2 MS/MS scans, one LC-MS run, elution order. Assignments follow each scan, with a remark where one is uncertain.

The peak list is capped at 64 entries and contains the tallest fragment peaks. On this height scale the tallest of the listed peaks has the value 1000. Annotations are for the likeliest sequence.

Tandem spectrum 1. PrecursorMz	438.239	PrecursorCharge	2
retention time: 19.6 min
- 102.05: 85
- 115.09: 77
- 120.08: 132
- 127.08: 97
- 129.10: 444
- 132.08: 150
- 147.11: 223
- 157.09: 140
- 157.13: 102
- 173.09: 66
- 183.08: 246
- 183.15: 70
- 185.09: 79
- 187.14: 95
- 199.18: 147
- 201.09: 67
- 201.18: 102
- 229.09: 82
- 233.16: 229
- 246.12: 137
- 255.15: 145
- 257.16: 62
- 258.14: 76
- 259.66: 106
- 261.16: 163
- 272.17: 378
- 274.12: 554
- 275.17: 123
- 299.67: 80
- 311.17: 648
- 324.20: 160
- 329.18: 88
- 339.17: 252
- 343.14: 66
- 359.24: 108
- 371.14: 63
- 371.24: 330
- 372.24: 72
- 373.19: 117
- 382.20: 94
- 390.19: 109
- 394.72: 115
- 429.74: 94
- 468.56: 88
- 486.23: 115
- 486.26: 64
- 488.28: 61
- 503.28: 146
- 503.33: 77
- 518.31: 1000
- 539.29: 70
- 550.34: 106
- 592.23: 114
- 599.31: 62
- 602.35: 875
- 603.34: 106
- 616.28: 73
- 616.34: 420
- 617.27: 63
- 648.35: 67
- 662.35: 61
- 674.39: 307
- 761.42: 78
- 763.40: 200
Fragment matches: y_1-H2O+ = 129.10 | y_1+ = 147.11 | a_2+ = 246.12 | y_2-NH3+ = 258.14 | b_2+ = 274.12 | y_2+ = 275.17 | b_3+ = 373.19 | y_3+ = 390.19 | y_6++ = 394.72 | y_4-NH3+ = 486.26 | y_4+ = 503.28 | y_5+ = 602.35
Proposed peptides:
1) SWVIDQK - 80%
2) another sequence or form - 20%

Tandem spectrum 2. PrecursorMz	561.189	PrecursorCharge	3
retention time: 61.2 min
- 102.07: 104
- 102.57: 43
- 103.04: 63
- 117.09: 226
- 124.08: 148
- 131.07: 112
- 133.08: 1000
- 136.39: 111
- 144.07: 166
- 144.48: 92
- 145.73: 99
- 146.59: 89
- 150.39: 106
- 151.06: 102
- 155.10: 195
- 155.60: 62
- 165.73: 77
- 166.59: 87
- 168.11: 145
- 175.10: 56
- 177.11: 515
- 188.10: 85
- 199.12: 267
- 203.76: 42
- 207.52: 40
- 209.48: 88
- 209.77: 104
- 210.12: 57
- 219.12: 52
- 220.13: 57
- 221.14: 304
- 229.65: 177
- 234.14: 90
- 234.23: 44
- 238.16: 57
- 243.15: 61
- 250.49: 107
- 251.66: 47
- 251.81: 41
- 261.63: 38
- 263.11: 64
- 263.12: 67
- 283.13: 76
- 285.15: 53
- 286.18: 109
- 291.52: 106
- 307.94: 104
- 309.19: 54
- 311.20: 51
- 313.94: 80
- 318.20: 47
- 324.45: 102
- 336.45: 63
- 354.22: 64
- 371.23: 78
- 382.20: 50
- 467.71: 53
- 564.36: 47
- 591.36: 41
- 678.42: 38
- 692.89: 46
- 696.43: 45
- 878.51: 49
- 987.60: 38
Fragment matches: none made
Proposed peptides: no peptide assigned

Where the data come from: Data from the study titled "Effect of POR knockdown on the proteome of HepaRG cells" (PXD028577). The sample originates from Homo sapiens. Experimental condition: strain: HepaRG; material: differentiated HepaRG cells. Protein cleavage by trypsin. Spectra from 6550 iFunnel Q-TOF LC/MS.